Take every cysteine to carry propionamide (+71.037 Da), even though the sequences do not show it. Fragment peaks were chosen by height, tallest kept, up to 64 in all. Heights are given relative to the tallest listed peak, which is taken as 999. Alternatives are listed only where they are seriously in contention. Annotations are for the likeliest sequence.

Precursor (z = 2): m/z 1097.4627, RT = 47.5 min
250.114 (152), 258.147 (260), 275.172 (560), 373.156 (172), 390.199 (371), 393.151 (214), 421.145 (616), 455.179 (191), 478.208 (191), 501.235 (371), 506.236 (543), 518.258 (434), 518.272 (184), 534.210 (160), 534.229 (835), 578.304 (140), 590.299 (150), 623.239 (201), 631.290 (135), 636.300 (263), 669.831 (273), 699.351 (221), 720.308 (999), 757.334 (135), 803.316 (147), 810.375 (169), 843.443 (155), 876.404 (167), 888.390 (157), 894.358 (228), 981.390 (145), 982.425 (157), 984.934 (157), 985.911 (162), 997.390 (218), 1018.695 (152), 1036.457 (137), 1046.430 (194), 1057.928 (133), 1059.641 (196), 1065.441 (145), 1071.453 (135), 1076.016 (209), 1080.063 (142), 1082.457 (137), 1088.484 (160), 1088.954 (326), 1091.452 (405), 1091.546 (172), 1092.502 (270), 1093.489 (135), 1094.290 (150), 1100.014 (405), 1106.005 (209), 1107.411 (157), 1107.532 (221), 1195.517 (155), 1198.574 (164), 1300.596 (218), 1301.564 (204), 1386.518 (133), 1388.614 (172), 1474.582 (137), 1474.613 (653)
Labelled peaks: y(2) = 275.172 | y(3) = 390.199 | y(4) = 518.258 | y(12) = 1474.613 | b(4) = 421.145 | b(5) = 534.229 | b(6) = 720.308 | b(7) = 894.358 | b(8) = 981.390 | y(2)-NH3 = 258.147 | y(4)-NH3 = 501.235 | y(10)-H2O = 1195.517 | a(4) = 393.151 | a(5) = 506.236 | precursor-NH3++ = 1088.954
Peptide call: [Gln->pyro-Glu]-QDGHLWCSTTSNYEQDQK [0.99]
Formula: C92H132N26O35S
Calculated monoisotopic mass: 2192.9069 Da
Precursor error: +1.8 ppm
Backbone bonds with an ion: 8 of 17
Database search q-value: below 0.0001
Protein's organism: Homo sapiens

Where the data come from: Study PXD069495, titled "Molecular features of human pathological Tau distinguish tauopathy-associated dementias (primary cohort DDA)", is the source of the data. Source organism: Homo sapiens. Sample conditions: material: cerebral cortex; clinical group: Alzheimer disease; extract: sarkosyl-insoluble fraction. enzyme=trypsin. Instrument = timsTOF Pro.